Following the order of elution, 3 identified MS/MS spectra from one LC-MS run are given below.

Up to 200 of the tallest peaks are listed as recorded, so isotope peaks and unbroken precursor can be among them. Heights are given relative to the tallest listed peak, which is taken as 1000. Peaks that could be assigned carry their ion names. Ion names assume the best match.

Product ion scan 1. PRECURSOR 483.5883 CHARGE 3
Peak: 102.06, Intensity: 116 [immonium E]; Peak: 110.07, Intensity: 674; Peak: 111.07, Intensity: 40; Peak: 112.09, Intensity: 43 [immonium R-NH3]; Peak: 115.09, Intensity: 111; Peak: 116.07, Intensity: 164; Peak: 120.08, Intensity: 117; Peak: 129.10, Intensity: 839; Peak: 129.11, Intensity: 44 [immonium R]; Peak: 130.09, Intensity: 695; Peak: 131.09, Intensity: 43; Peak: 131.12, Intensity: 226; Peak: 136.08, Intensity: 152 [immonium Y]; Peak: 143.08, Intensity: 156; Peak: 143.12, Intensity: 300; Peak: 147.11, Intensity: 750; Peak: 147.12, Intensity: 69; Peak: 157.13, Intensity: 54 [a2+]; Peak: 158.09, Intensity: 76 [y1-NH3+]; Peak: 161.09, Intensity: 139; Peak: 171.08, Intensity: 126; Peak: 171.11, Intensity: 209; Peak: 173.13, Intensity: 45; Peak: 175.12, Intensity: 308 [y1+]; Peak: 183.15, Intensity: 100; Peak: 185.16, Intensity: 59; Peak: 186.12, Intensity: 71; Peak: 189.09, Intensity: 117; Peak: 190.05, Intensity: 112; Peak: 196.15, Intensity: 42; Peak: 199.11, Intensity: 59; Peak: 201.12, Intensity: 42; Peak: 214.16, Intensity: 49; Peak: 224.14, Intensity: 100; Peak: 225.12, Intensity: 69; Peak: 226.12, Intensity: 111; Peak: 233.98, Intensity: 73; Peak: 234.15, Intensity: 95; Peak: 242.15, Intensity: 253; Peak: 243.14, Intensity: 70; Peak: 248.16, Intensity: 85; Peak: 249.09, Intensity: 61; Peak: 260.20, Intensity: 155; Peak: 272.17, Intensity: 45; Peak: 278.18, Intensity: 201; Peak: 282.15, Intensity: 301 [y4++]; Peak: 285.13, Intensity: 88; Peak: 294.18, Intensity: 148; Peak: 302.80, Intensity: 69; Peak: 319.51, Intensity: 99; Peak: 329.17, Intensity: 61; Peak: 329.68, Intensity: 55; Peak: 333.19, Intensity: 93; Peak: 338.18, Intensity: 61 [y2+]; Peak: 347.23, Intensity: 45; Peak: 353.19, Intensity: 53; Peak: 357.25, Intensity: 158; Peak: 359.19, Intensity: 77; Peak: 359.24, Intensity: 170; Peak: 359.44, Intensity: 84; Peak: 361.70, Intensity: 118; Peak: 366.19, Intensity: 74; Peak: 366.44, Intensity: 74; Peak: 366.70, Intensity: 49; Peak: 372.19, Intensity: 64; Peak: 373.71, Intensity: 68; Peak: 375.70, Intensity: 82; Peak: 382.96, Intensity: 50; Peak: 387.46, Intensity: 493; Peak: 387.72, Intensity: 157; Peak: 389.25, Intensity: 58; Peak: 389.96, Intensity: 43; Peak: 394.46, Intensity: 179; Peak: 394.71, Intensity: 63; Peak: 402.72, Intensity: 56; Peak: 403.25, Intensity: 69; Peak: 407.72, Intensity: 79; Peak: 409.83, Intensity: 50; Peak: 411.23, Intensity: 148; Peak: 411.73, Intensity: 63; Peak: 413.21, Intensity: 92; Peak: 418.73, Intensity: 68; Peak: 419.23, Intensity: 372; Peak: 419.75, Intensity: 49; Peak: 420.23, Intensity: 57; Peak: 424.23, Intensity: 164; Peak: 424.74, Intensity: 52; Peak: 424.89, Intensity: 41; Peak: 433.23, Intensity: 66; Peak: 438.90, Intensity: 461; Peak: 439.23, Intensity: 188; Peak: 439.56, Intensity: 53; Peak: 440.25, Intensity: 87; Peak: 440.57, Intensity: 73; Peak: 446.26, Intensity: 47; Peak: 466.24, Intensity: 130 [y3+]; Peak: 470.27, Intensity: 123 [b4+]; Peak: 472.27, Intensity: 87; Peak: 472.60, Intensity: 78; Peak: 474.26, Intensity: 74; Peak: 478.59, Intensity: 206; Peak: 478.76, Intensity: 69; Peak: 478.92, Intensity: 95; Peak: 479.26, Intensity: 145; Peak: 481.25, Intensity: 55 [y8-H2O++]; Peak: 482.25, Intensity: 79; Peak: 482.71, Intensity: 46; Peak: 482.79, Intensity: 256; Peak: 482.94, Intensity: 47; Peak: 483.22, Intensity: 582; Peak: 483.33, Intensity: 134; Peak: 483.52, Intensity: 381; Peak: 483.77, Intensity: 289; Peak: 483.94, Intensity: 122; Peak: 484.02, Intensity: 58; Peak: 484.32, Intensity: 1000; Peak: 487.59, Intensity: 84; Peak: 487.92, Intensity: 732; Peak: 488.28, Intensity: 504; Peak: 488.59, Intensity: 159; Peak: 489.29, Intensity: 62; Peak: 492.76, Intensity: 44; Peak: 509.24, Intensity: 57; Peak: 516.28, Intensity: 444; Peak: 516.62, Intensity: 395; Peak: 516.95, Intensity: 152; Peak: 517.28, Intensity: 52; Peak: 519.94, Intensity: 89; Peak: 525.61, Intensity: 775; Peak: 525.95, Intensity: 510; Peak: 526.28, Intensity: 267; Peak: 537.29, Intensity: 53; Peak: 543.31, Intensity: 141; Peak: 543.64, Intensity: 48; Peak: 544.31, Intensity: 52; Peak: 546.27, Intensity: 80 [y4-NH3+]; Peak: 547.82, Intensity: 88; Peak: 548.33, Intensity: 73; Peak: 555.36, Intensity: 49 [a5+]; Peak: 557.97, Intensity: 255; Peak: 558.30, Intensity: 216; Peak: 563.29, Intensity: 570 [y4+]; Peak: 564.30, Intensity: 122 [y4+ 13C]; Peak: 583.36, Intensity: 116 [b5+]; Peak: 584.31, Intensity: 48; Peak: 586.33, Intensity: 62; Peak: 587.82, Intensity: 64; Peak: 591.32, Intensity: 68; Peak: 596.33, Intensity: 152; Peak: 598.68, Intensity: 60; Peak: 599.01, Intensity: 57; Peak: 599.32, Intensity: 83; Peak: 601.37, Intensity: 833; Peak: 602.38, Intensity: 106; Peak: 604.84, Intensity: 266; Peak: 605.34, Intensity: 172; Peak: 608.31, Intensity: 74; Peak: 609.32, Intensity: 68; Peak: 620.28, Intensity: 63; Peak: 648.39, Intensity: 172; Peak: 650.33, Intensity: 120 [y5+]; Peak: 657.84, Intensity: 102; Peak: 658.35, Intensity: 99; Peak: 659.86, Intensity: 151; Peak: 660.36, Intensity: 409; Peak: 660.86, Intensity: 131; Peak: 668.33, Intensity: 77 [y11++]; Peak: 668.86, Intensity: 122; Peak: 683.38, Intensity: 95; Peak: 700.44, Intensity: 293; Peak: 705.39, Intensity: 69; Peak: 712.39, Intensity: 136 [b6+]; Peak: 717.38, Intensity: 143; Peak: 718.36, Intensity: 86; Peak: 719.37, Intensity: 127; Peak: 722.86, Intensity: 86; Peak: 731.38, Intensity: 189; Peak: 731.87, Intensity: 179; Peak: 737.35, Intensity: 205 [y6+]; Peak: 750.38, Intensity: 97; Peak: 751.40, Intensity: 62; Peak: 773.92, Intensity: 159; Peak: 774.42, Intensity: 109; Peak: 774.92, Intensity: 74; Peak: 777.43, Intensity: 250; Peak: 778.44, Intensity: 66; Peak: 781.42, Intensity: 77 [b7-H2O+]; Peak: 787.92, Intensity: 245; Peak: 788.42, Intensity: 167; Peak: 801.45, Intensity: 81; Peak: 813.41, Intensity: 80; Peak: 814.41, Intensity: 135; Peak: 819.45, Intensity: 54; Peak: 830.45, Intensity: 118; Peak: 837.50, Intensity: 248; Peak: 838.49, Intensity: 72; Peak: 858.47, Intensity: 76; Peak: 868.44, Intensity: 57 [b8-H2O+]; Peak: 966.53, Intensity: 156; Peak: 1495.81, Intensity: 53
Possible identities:
1) LAREIESSPQYR | 90%
Formula: C62H101N19O21
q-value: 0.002
Neutral mass: 1447.743 Da

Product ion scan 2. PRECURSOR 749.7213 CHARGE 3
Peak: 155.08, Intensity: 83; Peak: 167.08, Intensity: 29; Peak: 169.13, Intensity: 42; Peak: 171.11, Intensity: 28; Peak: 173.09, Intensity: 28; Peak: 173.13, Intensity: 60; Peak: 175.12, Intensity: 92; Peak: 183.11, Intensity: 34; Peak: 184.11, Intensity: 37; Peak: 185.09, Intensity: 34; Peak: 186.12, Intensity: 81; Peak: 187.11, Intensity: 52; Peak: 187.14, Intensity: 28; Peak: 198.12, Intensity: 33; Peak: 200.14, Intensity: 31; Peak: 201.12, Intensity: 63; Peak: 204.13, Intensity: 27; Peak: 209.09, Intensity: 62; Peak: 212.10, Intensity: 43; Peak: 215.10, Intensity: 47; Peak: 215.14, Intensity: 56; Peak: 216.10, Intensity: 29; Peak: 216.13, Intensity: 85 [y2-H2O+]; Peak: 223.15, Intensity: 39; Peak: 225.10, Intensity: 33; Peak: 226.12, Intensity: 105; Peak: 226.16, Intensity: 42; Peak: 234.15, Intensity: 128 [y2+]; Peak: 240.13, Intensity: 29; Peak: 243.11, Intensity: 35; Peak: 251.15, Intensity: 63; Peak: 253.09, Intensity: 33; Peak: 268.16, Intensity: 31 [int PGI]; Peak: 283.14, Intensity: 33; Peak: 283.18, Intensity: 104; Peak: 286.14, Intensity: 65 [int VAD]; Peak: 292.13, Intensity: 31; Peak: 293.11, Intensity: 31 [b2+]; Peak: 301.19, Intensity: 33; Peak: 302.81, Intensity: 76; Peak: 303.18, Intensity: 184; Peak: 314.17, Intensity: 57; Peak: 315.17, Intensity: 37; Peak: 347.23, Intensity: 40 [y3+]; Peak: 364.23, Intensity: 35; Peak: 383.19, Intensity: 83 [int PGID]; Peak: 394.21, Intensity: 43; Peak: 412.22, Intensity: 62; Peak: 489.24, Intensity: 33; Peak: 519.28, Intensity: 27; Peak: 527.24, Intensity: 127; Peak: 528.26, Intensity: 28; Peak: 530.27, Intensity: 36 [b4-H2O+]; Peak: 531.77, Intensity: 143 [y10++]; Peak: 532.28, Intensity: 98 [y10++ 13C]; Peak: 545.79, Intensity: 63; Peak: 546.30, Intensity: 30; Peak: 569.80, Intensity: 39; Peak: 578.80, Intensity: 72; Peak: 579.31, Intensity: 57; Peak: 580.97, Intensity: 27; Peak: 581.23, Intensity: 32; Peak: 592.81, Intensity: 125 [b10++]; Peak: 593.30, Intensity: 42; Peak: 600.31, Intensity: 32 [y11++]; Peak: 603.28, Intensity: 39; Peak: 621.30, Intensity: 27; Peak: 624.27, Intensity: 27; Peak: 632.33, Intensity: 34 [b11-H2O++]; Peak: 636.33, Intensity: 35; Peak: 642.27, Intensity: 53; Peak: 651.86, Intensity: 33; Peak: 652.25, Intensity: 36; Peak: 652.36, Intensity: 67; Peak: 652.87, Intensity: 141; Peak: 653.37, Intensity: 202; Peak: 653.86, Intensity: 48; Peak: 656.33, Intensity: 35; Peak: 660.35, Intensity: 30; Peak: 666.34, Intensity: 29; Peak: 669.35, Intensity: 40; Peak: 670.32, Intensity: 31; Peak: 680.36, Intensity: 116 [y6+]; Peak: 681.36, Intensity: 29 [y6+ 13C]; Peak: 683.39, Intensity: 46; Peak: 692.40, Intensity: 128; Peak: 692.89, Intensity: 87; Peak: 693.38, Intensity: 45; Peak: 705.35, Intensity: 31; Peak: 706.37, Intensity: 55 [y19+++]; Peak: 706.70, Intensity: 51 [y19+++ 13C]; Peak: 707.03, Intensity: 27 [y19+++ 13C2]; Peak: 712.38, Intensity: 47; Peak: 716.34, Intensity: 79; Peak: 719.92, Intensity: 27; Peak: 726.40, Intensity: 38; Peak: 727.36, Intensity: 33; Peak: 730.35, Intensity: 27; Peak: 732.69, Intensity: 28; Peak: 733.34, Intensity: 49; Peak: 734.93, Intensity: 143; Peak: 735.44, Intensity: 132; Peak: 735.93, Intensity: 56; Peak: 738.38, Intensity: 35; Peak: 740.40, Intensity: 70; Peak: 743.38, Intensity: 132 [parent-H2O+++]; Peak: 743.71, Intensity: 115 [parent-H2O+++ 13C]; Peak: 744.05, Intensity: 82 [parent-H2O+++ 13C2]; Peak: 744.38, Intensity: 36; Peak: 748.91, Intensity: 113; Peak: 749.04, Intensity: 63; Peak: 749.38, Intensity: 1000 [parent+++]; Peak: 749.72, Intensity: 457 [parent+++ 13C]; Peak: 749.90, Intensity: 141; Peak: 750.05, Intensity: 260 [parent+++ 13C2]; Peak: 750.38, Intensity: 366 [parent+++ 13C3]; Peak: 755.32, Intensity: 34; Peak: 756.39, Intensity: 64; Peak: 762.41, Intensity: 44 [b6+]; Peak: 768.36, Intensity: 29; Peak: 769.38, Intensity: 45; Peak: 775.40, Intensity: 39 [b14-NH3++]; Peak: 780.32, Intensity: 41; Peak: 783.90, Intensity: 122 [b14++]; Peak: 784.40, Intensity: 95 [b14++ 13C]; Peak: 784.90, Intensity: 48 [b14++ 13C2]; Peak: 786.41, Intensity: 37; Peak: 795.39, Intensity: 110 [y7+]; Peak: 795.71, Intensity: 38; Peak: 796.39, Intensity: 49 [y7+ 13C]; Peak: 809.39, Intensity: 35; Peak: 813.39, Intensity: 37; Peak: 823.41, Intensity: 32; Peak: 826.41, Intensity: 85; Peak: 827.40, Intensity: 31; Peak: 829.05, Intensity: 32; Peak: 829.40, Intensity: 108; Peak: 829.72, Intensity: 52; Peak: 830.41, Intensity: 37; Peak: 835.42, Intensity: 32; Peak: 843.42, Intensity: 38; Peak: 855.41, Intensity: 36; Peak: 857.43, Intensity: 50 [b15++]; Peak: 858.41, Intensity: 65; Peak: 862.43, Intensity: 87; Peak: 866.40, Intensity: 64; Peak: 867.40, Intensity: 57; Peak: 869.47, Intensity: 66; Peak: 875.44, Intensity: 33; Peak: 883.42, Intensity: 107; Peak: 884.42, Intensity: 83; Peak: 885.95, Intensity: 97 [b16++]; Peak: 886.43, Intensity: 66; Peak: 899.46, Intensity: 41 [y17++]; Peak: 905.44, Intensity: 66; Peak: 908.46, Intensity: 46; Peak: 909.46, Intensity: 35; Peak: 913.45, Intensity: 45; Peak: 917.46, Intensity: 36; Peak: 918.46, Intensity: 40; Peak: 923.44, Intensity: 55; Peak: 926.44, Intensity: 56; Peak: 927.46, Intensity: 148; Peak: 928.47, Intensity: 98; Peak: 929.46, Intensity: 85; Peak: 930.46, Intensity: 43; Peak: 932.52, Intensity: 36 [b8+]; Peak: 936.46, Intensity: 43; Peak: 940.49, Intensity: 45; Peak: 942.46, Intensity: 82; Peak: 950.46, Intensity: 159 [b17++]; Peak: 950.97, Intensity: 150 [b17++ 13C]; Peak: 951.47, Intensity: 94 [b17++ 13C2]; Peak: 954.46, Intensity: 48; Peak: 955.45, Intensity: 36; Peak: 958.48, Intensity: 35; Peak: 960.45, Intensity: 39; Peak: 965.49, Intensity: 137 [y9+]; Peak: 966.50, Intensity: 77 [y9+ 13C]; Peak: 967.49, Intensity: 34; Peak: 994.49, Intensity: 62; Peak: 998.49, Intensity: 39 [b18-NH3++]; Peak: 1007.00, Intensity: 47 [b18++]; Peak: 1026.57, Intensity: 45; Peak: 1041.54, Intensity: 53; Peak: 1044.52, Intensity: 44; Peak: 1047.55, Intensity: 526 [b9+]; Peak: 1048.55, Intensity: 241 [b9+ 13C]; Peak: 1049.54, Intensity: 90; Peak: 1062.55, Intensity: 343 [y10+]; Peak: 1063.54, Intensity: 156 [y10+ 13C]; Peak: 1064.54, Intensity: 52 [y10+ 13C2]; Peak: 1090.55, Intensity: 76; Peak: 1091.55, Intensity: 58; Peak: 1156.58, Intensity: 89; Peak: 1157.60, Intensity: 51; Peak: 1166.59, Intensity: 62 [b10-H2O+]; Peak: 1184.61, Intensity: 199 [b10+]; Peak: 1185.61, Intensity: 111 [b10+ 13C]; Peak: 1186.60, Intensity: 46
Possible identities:
1) EYRVTIVADHPGIDFGELSK at M+1 | 99%
Formula: C101H156N26O32
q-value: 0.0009
Neutral mass: 2246.142 Da (M+1 peak)

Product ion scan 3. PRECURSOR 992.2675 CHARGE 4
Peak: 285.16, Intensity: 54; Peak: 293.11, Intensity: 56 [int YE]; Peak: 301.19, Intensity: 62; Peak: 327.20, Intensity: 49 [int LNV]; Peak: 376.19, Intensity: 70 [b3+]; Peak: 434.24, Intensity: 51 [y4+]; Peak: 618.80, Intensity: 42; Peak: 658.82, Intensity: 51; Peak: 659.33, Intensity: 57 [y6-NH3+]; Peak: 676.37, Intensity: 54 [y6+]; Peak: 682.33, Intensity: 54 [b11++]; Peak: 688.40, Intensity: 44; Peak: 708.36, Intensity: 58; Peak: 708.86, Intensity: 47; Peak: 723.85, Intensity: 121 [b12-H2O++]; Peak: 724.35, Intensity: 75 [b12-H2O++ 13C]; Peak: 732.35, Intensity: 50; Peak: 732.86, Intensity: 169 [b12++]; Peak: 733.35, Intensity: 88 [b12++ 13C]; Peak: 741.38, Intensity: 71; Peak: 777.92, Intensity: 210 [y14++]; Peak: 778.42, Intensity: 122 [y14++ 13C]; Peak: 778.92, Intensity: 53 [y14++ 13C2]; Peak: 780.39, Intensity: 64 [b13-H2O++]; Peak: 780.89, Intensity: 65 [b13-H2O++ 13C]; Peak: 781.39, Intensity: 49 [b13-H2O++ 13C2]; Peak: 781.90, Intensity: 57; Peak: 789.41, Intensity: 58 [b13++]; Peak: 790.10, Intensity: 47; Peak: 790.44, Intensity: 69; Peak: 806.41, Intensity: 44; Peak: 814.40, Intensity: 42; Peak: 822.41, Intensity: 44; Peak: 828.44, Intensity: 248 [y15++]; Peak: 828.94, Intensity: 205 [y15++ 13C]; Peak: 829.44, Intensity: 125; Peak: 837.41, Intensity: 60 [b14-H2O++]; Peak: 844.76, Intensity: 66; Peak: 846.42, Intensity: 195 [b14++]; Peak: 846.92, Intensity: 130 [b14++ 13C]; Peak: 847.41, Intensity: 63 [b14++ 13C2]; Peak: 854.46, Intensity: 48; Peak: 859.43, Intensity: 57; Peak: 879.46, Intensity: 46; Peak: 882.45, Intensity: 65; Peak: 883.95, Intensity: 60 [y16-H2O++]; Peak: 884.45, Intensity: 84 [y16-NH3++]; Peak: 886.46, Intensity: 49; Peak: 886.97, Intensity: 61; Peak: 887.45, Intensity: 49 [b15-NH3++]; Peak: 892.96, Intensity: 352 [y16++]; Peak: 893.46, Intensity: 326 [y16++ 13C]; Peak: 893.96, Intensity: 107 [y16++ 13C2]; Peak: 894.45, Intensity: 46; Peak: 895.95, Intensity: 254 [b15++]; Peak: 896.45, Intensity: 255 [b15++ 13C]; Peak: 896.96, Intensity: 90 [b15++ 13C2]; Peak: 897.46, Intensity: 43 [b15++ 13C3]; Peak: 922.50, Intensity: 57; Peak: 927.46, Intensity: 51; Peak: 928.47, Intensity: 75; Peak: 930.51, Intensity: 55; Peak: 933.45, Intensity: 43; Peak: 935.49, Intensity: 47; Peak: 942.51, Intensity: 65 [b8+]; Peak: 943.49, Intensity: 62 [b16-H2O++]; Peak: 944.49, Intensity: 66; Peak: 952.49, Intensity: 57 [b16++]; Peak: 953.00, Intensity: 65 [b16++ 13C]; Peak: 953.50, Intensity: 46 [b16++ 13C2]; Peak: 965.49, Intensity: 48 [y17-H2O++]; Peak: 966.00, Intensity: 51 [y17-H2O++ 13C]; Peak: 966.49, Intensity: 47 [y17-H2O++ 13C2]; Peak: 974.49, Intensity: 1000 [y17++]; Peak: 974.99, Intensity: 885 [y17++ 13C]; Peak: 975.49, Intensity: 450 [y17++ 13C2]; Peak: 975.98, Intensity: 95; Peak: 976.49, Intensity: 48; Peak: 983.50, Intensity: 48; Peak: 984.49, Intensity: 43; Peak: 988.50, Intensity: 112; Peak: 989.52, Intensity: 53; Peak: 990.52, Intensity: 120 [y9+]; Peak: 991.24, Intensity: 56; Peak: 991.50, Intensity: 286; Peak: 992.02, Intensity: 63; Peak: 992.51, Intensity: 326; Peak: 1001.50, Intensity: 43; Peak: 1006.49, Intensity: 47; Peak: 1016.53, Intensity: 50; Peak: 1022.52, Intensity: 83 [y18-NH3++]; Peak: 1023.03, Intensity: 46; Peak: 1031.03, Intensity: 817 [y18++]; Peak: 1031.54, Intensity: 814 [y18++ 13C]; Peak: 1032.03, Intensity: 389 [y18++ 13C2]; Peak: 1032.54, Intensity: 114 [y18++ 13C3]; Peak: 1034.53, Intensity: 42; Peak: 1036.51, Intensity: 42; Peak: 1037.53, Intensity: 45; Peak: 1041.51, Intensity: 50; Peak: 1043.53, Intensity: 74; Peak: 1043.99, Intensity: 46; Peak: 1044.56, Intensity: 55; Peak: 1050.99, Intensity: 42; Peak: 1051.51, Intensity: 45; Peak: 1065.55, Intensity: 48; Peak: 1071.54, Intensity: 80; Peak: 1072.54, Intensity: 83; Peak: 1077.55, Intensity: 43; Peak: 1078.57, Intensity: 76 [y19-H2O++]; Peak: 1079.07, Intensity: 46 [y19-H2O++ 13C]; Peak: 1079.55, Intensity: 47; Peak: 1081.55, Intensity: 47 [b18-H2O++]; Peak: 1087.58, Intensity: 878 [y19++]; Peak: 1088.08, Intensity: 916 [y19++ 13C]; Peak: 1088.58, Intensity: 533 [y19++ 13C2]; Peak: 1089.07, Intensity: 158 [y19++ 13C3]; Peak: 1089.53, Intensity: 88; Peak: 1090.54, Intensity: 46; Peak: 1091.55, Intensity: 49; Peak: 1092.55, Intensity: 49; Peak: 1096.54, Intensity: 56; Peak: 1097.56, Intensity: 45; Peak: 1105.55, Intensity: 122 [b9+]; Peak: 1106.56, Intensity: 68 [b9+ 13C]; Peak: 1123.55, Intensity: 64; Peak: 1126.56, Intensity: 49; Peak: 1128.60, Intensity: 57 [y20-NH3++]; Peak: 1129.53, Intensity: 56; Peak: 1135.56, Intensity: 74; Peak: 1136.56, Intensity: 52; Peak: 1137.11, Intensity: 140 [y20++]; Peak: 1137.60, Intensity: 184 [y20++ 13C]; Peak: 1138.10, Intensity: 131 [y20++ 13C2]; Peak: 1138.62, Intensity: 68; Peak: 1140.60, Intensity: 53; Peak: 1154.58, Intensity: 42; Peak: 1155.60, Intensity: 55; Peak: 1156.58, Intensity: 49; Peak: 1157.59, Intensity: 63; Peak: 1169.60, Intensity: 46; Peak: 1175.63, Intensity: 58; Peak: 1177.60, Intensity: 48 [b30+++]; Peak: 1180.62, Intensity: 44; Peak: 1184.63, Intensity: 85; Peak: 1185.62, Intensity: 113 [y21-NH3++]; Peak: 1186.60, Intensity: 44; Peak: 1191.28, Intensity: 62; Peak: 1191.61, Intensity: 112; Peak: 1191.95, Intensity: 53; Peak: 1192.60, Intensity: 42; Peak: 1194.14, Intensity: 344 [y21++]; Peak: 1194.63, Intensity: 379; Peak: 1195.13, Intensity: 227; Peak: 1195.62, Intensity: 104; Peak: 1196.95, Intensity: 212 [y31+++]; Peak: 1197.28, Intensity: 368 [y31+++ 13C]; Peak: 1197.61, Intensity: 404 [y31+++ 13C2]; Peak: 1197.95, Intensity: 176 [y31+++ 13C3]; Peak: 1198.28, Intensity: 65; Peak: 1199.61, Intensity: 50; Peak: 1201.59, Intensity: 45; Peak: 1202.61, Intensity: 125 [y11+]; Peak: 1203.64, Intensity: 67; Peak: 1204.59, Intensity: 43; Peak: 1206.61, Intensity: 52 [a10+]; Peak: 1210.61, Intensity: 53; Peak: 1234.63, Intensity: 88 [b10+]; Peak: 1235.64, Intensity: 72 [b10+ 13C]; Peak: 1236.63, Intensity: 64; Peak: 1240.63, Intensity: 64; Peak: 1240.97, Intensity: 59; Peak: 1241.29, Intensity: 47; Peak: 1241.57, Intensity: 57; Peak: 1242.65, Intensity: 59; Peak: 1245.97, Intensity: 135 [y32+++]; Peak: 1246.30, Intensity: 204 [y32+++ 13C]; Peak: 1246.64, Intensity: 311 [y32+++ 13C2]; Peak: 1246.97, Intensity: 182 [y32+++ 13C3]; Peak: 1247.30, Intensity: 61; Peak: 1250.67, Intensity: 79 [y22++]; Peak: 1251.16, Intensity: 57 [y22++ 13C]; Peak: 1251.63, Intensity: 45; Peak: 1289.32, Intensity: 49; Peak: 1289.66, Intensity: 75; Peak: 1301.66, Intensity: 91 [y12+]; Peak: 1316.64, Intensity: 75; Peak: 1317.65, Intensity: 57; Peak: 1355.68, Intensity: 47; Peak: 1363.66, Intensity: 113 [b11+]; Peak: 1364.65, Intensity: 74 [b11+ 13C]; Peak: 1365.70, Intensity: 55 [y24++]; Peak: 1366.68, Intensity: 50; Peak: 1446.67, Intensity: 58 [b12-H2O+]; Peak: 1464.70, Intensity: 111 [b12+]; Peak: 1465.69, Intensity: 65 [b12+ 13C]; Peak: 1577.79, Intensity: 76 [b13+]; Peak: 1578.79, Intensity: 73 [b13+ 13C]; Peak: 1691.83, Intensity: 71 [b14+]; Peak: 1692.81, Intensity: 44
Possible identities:
1) VEFPEARIYEETLNVLLYETPRVPDNSLLEATSR at M+2 | 99%
Formula: C177H279N45O58
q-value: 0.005
Neutral mass: 3965.041 Da (M+2 peak)

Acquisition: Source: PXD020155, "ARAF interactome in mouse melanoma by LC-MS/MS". The sample under study is from Mus musculus. NP40 lysis; anti-ARAF immunoprecipitation with protein-A magnetic beads; on-bead trypsin/LysC digestion; C18 StageTip desalting; nanoLC on a 50 cm C18 column; Q Exactive HF-X, data-dependent top-20 HCD, label-free. The sample: strain: NRAS-mutated mouse melanoma cells; material: cultured melanoma cells; medium: HAM F-12 with 10% fetal bovine serum; extract: anti-ARAF immunoprecipitation, on-bead tryptic digest. The protease here was trypsin. MS instrument: Q Exactive HF-X | fragmentation: HCD.